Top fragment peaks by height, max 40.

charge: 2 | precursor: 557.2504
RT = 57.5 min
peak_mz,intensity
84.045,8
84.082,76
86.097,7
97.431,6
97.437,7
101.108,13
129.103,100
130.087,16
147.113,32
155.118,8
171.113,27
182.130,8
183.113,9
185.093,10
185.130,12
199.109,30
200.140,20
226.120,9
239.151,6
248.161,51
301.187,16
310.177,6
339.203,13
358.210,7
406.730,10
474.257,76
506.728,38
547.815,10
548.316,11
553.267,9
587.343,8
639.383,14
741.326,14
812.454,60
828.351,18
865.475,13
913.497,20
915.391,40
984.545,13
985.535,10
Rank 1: TPSSGMSSTMK (confidence 0.99)
PTMs: none | Monoisotopic mass: 1112.4842 Da | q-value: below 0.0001 | Protein match: E3 ubiquitin-protein ligase UBR4 (Ubr4, A2AN08) | Position in protein: 1730-1740 | Measured neutral mass: 1112.486 Da | Residues whose order the peaks leave open: G5-M6, S7-M10
Assigned peaks:
- 147.11: y1 +K
- 553.27: y5
- 741.33: y7 +GM
- 828.35: y8 +S
- 915.39: y9 +S
- 506.73: y10 2+ +P
- 199.11: b2 +TP
- 129.10: y1-H2O
- 130.09: y1-NH3
- 171.11: a2
- 84.08: immonium K-NH3
- 101.11: immonium K
Apparently also in the isolation window: KATPQIPETK, charge 2, m/z 556.82; its peaks: b2 200.14, y2 248.16, b3 301.19, y4 474.26, y5 587.34, b6 639.38, y7 812.45, b8 865.48, y8 913.50

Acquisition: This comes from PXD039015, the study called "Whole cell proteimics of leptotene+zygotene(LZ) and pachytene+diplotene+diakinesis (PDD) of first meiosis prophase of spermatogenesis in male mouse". The sample under study is from Mus musculus. enzyme=trypsin. Run on Q Exactive Plus, fragmented with HCD.